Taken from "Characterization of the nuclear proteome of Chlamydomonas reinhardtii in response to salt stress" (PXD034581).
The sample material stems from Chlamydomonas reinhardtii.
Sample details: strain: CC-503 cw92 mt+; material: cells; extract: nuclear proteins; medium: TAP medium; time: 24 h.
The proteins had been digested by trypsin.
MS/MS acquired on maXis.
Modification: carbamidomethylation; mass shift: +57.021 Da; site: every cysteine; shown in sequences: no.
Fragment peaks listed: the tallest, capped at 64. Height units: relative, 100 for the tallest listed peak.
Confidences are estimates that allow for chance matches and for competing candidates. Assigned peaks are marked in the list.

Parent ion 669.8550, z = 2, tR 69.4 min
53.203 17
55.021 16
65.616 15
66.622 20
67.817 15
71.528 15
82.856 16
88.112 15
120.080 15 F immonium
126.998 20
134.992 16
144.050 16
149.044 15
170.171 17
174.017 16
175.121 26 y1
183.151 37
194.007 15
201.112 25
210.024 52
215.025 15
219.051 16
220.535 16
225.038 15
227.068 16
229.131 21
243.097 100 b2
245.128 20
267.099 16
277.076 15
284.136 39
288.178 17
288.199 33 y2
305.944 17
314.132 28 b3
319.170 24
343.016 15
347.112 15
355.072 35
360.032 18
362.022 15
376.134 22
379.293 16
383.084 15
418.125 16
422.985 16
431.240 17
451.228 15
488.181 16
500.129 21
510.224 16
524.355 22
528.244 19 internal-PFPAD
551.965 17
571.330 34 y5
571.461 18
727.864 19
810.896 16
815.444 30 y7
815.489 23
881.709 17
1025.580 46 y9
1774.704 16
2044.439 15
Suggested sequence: (ac)-AEAPIPFPADLR [99%]
Modified residues: acetylation on the N-terminus | Intensity explained: 24% | Bond coverage: 6 of 11 | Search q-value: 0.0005 | From protein: Uncharacterized protein (CHLRE_06g270750v5, A0A2K3DND3) | Species: Chlamydomonas reinhardtii | Residues the ladder does not order: A1-E2, P4-I5, P6-F7, P8-D10